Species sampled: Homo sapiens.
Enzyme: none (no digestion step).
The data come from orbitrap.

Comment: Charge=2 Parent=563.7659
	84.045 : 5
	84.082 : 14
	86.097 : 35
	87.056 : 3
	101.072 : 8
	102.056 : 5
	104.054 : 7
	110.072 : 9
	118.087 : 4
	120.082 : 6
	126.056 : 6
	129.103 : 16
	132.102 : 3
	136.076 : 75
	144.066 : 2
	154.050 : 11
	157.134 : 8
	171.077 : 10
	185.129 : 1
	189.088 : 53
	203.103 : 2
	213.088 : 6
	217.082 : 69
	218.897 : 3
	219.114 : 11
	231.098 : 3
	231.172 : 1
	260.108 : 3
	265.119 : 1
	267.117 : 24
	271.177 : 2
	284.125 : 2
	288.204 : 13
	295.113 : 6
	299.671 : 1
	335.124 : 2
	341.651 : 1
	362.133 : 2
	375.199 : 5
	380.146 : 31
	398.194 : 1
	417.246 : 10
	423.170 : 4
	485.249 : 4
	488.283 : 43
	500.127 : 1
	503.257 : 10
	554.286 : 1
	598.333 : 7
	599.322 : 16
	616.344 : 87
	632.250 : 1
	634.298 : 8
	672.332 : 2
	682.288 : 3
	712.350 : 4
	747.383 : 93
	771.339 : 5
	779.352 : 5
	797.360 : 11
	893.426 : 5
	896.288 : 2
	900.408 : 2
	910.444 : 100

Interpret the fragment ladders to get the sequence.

The precursor has m/z 563.7659 and charge 2+, which gives a neutral mass of 1125.517 Da.

y series read C-terminus first; origin at water plus a proton (19.018):
y1 132.102: +113.084 = L/I
y2 288.204: +156.102 = R
y3 417.246: +129.042 = E
y4 488.283: +71.037 = A
y5 616.344: +128.061 = Q
y6 747.383: +131.039 = M
y7 910.444: +163.061 = Y
MH+ exceeds the last y ion by 216.08, corresponding to a gap, perhaps C + L/I, or D + T, or E + S

b series (read from the N-terminus; start 1.007, a proton):
b2 217.082: +216.075 = a gap, perhaps C + L/I, or D + T, or E + S
b3 380.146: +163.064 = Y

Combined: [216.075]YMQAERL. These steps give only the mass of each gap. L is written for L/I.

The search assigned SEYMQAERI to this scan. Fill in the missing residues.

216.075 = SE (calculated 216.075)
Peptide mass: 1125.512 Da (calculated).

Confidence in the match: 99%
Ions assigned: 132.102 = y1, 288.204 = y2, 417.246 = y3, 488.283 = y4, 616.344 = y5, 747.383 = y6, 910.444 = y7, 217.082 = b2, 380.146 = b3, 271.177 = y2-NH3, 598.333 = y5-H2O, 599.322 = y5-NH3, 299.671 = y5-H2O^2, 893.426 = y7-NH3, 362.133 = b3-H2O, 189.088 = a2, 260.108 = int(MQ), 267.117 = int(YM-CO), 295.113 = int(YM), 423.170 = int(YMQ), 485.249 = int(QAER), 84.045 = imm. E-H2O, 86.097 = imm. L/I, 101.072 = imm. Q, 102.056 = imm. E, 104.054 = imm. M, 136.076 = imm. Y